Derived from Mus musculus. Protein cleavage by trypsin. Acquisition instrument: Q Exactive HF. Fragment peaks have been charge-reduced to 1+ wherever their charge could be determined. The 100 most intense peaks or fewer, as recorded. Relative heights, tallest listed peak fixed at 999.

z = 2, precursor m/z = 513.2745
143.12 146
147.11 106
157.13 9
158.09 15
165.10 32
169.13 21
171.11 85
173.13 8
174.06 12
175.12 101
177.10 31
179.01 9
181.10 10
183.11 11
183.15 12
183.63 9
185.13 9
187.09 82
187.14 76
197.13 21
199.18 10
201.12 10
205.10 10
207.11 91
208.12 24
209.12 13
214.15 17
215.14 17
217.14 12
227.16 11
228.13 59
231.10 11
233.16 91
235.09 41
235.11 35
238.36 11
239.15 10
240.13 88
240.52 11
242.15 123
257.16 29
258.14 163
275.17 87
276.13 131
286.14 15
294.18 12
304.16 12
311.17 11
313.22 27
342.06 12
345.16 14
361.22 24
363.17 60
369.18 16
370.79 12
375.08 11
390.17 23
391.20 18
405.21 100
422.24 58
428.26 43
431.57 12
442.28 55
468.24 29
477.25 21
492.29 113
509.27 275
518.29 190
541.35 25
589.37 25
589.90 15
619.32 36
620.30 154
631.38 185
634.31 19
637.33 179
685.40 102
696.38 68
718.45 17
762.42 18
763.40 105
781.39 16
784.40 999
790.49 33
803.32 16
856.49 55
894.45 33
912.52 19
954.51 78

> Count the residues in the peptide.
A total of 9 residues.

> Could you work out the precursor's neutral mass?
1024.534 Da, obtained as 2 × (m/z − 1.00728).

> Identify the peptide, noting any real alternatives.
{"AGIFQSFQK": "99%"}

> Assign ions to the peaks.
147.11 (y1), 275.17 (y2), 422.24 (y3), 509.27 (y4), 637.33 (y5), 784.40 (y6), 954.51 (y8), 242.15 (b3), 257.16 (y2-H2O), 258.14 (y2-NH3), 405.21 (y3-NH3), 619.32 (y5-H2O), 620.30 (y5-NH3), 214.15 (a3), 143.12 (int GI-CO), 171.11 (int GI), 207.11 (int SF-CO), 235.11 (int SF), 276.13 (int FQ), 345.16 (int FQS-H2O), 363.17 (int FQS), 208.12 (int SF-CO isotope)

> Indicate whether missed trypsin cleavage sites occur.
The peptide contains none.

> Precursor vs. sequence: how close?
Using the theoretical m/z of 513.2744, one obtains an error of +0.3 ppm.

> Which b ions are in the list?
b3.

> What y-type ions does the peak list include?
y1, y2, y3, y4, y5, y6 and y8.